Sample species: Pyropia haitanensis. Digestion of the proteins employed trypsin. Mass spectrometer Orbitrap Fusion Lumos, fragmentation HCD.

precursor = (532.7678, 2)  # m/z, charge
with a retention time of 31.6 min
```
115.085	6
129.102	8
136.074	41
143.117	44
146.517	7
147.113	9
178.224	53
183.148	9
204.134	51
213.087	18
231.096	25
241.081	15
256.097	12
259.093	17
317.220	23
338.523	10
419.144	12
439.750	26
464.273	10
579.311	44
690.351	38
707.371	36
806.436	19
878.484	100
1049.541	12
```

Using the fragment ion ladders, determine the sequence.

In neutral form, the 2+ precursor at m/z 532.7678 has a mass of 1063.521 Da.

y ladder, starting at 19.018 for water plus a proton, read from the C-terminus:
y1 147.113: +128.095 = K
y2 204.134: +57.021 = G
y3 317.220: +113.086 = L/I
y5 579.311: +262.091 = a gap that could be D + F, or M + M
y6 707.371: +128.060 = Q
y7 806.436: +99.065 = V
Last y ion to whole peptide (MH+): 258.09 = perhaps E + E

Putting the steps together: (258.09 Da)VQ(262.091 Da)LGK. This is not a full sequence. Read L as L or I.

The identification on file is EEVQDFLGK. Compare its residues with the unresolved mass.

- EE: calculated 258.085, observed 258.09
- DF: calculated 262.095, observed 262.091
Peptide mass: 1063.519 Da (calculated).

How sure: 99%
Explained peaks: [(204.134, "y2+"), (579.311, "y5+"), (690.351, "y6-NH3+"), (707.371, "y6+"), (231.096, "a2+"), (317.220, "y3+"), (806.436, "y7+"), (259.093, "b2+"), (241.081, "b2-H2O+"), (147.113, "y1+"), (129.102, "y1-H2O+")]